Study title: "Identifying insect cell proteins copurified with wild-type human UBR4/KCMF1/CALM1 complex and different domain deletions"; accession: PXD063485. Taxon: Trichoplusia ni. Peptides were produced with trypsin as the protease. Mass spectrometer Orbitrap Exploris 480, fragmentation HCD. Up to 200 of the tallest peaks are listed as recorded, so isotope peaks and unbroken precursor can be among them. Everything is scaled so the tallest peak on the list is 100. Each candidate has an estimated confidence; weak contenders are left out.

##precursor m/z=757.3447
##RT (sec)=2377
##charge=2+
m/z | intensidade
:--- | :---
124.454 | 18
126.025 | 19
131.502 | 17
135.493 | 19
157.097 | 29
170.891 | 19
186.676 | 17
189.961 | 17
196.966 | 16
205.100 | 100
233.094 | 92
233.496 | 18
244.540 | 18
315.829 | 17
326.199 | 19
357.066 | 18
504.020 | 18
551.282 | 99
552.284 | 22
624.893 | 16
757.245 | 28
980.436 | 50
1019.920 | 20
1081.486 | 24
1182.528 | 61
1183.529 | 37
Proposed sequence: TMVTTGDQEPGSYK (confidence 90%)
Mods: none; Formula: C63H100N16O25S; Error: -1.2 ppm; Cleavages seen: 5 of 13; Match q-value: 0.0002; Organism: Trichoplusia ni
Annotated peaks: a2 at 205.100, b2 at 233.094, y5 at 551.282, y5 iso1 at 552.284, y9 at 980.436, y10 at 1081.486, y11 at 1182.528, y11 iso1 at 1183.529